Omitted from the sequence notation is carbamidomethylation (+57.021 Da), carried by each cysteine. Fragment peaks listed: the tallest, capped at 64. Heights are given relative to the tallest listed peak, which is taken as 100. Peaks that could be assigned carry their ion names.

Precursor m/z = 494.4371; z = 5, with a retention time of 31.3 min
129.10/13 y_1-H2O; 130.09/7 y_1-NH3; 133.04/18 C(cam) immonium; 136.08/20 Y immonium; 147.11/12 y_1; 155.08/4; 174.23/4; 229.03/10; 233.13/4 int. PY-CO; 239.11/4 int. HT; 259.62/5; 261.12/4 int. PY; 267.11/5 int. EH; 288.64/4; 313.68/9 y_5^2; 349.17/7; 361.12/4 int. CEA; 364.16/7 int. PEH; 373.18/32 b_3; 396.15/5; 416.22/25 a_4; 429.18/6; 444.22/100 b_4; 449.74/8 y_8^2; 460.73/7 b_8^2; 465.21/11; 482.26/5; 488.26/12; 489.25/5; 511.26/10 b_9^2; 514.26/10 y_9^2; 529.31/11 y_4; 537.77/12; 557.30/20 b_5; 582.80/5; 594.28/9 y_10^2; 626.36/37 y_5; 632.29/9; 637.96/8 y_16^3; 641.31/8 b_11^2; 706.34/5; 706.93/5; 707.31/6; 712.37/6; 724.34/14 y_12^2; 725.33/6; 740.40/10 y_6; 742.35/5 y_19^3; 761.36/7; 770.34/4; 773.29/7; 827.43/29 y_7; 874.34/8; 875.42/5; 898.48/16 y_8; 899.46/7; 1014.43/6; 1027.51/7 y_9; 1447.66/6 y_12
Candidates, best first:
1. RSEALPEHTPYCEASNPRPEK | secure
PTMs: only the fixed ones | Calculated mass: 2467.1550 Da | Precursor error: -2.4 ppm | Explained intensity: 73% | Bond coverage: 14 of 20 | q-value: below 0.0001 | From protein: Centrosomal protein of 170 kDa protein B (CEP170B, Q9Y4F5) | Residues: 130-150 | Organism: Homo sapiens

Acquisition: The sample analysed here came from Homo sapiens. Sample details: material: frontal cortex; clinical group: Alzheimer's disease. For digestion, trypsin was used. Acquisition: HCD on Orbitrap Eclipse.